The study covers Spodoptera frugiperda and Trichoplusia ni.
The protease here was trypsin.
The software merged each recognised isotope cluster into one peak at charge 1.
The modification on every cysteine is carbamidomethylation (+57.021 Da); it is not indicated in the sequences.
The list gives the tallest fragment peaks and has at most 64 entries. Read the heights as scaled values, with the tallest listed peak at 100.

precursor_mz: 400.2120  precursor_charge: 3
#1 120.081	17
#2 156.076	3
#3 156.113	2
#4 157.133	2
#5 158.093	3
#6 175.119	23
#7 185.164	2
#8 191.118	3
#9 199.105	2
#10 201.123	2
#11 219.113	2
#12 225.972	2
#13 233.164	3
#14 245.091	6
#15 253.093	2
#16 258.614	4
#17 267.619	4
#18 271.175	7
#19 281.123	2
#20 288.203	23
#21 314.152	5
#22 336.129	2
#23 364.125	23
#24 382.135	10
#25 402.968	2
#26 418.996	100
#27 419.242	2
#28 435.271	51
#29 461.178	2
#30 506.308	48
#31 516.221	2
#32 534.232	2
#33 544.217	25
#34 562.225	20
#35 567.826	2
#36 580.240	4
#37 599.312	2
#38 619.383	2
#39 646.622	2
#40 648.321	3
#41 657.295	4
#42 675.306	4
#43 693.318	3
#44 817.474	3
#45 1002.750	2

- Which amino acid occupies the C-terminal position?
  Arginine, R.

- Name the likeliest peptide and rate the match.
  EDHPTLAFLR, 0.99

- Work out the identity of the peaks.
  175.119 → y1
288.203 → y2
435.271 → y3
506.308 → y4
382.135 → b3
580.240 → b5
693.318 → b6
158.093 → y1-17
271.175 → y2-17
364.125 → b3-18
461.178 → b4-18
562.225 → b5-18
675.306 → b6-18
191.118 → int AF-28
219.113 → int AF
253.093 → int DH
120.081 → Imm-F

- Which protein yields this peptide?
  DIS3-like exonuclease 2 (LOC113496386, A0A7E5VSR1, Trichoplusia ni), residues 736 to 745.

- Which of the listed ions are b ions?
  b3, b5 and b6.

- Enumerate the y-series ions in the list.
  y1, y2, y3 and y4.